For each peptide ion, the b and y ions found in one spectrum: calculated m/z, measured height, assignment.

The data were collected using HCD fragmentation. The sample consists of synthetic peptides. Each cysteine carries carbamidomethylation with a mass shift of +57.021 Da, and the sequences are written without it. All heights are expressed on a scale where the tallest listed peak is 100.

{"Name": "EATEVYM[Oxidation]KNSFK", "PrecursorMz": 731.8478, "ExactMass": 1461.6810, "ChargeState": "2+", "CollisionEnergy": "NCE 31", "mass": [147.11,201.09,294.18,302.13,381.21,431.18,467.23,495.26,516.76,530.25,581.28,623.35,631.81,667.33,693.31,770.39,840.34,933.45,1032.52,1082.48,1161.56,1169.51,1262.61,1316.58], "ab": [22,27,17,20,17,32,8,26,17,12,14,29,48,16,2,30,1,100,45,1,19,4,15,2], "annotation": ["y1","b2","y2","b3","y3","b4","y7²⁺","y4","y8²⁺","b5","y9²⁺","y5","y10²⁺","y11²⁺","b6","y6","b7","y7","y8","b9","y9","b10","y10","b11"]}

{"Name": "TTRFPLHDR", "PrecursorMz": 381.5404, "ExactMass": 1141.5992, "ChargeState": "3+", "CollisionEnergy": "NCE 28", "mass": [175.12,214.11,290.15,302.17,359.20,427.20,470.76,506.27,521.28,540.29,637.34,716.41], "ab": [54,45,34,36,19,100,10,64,28,18,9,21], "annotation": ["y1","y3²⁺","y2","b5²⁺","b3","y3","y7²⁺","b4","y8²⁺","y4","y5","b6"]}

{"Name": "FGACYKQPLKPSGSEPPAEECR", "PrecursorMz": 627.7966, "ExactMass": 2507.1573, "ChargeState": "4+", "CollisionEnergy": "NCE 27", "mass": [175.12,205.10,276.13,335.15,381.17,429.69,436.16,464.19,593.23,664.27,727.32,761.32,825.90,855.38,858.38,1065.52], "ab": [15,8,4,9,29,100,6,7,21,31,7,84,52,17,13,10], "annotation": ["y1","b2","b3","y2","y6²⁺","y7²⁺","b4","y3","y4","y5","b6","y6","b15²⁺","b7","y7","b9"]}

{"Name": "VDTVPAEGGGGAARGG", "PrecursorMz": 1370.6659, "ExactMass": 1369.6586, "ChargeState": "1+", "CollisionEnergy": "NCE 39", "mass": [215.10,289.16,316.15,545.28,602.30,659.32,788.36,956.45,1055.52,1156.57], "ab": [33,10,43,11,8,78,9,28,12,100], "annotation": ["b2","y3","b3","y7","y8","y9","y10","y12","y13","y14"]}

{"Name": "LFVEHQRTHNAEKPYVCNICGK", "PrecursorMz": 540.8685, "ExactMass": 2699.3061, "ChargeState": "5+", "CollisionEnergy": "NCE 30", "mass": [147.11,204.13,261.16,364.16,477.25,518.25,555.76,591.29,617.65,692.34,738.02,751.32,781.04,850.39,1110.51], "ab": [40,52,49,100,47,24,29,53,25,53,66,63,65,35,38], "annotation": ["y1","y2","b2","y3","y4","y13³⁺","y9²⁺","y5","b15³⁺","y17³⁺","y18³⁺","y6","y19³⁺","y7","y9"]}

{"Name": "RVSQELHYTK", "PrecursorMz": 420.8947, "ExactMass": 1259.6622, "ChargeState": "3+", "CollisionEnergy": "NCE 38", "mass": [147.11,248.16,256.18,274.64,343.21,411.22,471.27,548.28,600.31,713.39], "ab": [48,22,19,33,47,34,55,26,100,63], "annotation": ["y1","y2","b2","y4²⁺","b3","y3","b4","y4","b5","b6"]}

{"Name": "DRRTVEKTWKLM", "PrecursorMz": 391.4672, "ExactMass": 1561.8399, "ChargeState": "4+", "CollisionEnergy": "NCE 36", "mass": [150.06,214.62,263.14,265.15,272.14,289.16,295.83,314.68,329.52,339.69,379.20,391.24,391.54,403.73,434.24,443.25,468.25,471.94,493.77,568.31,577.32,586.81,628.35,650.86,678.36,757.40], "ab": [88,11,7,14,3,3,2,15,20,4,54,26,8,1,72,100,2,33,6,1,8,19,1,11,2,2], "annotation": ["y1","b3²⁺","y2","b4²⁺","b2","y4²⁺","b7³⁺","b5²⁺","b8³⁺","y5²⁺","b6²⁺","y3","b9³⁺","y6²⁺","b10³⁺","b7²⁺","y7²⁺","b11³⁺","b8²⁺","y9²⁺","y4","b9²⁺","b5","b10²⁺","y5","b6"]}

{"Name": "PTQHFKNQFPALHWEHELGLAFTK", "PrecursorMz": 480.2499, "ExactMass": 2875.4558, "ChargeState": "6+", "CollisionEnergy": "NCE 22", "mass": [147.11,198.12,232.62,233.64,248.16,290.18,318.69,327.83,370.20,375.23,376.86,395.23,409.21,427.22,432.89,439.75,444.23,464.23,466.27,470.58,489.92,491.25,508.28,516.27,527.61,551.29,564.78,579.35,583.64,621.31,632.66,636.37,648.83,665.84,667.00,710.01,734.37,749.46,766.71,790.91,804.41,826.43,878.50], "ab": [6,3,4,5,10,3,2,2,1,3,21,19,1,2,1,1,2,1,35,1,2,9,1,2,3,4,5,6,100,9,2,30,2,4,6,4,4,5,10,2,3,2,1], "annotation": ["y1","y3²⁺","b4²⁺","y4²⁺","y2","y5²⁺","y6²⁺","b8³⁺","b6²⁺","y7²⁺","b9³⁺","y3","b10³⁺","b7²⁺","b11³⁺","y8²⁺","y11³⁺","b4","y4","b12³⁺","y12³⁺","b8²⁺","y9²⁺","b13³⁺","y13³⁺","y14³⁺","b9²⁺","y5","y15³⁺","b15³⁺","y16³⁺","y6","b11²⁺","y11²⁺","b16³⁺","b17³⁺","y12²⁺","y7","b19³⁺","y13²⁺","b20³⁺","y14²⁺","y8"]}

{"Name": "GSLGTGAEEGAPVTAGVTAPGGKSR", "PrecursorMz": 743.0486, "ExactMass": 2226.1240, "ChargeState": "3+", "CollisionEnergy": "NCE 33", "mass": [145.06,175.12,258.14,262.15,301.17,315.17,336.69,387.22,390.25,436.75,447.27,465.26,473.24,500.78,504.29,544.27,551.30,601.34,649.36,672.38,684.88,713.39,773.43,777.92,802.36,842.44,872.49,877.96,906.47,929.52,956.99,985.50,1000.55,1101.60,1126.54,1200.67,1297.72,1368.76,1425.78], "ab": [2,4,5,4,25,7,5,6,2,2,1,5,2,5,7,2,12,100,61,33,6,17,74,14,3,12,13,6,19,54,7,10,26,35,3,6,44,2,5], "annotation": ["b2","y1","b3","y2","y6²⁺","b4","y7²⁺","y8²⁺","y3","y9²⁺","y4","y10²⁺","b6","y11²⁺","y5","b7","y12²⁺","y6","y14²⁺","y7","y15²⁺","y16²⁺","y8","y17²⁺","b9","y18²⁺","y9","y19²⁺","y20²⁺","y10","y21²⁺","y22²⁺","y11","y12","b13","y13","y14","y15","y16"]}

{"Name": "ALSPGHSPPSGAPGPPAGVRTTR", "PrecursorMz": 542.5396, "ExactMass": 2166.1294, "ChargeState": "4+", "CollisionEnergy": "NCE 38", "mass": [175.12,185.13,272.16,276.17,282.15,337.86,369.21,374.19,377.21,422.72,429.25,441.91,474.26,506.29,554.81,600.32,650.33,661.68,662.36,710.89,747.38,899.97,1011.57,1323.71], "ab": [11,4,2,2,3,4,8,8,3,2,4,21,59,52,1,14,5,1,100,97,7,3,4,1], "annotation": ["y1","b2","b3","y2","b6²⁺","y10³⁺","b4","b8²⁺","y3","b9²⁺","y8²⁺","y14³⁺","y15³⁺","y10²⁺","y11²⁺","y19³⁺","b7","y21³⁺","y14²⁺","y15²⁺","b8","y19²⁺","y10","y14"]}

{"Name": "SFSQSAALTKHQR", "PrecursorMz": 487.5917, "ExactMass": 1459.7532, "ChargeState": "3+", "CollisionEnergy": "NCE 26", "mass": [175.12,220.62,235.11,303.18,322.14,335.19,391.74,427.25,440.24,462.77,506.29,568.33,570.32,613.83,669.38,687.37,782.46,853.50,924.54,1011.57], "ab": [1,1,12,1,2,1,1,1,4,3,13,1,8,100,3,2,2,2,1,3], "annotation": ["y1","y3²⁺","b2","y2","b3","y5²⁺","y6²⁺","y7²⁺","y3","y8²⁺","y9²⁺","y4","y10²⁺","y11²⁺","y5","y12²⁺","y6","y7","y8","y9"]}

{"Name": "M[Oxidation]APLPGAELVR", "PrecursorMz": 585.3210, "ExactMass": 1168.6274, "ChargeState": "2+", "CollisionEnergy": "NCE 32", "mass": [175.12,219.08,274.19,294.18,316.13,371.22,387.27,427.76,429.22,476.28,511.80,516.31,526.27,583.29,587.35,644.37,654.33,741.43,783.37,854.51,896.45,951.56,1022.60], "ab": [4,28,1,1,12,53,3,3,6,5,1,2,1,1,2,7,1,100,1,6,1,65,3], "annotation": ["y1","b2","y2","y5²⁺","b3","y7²⁺","y3","y8²⁺","b4","y9²⁺","y10²⁺","y4","b5","b6","y5","y6","b7","y7","b8","y8","b9","y9","y10"]}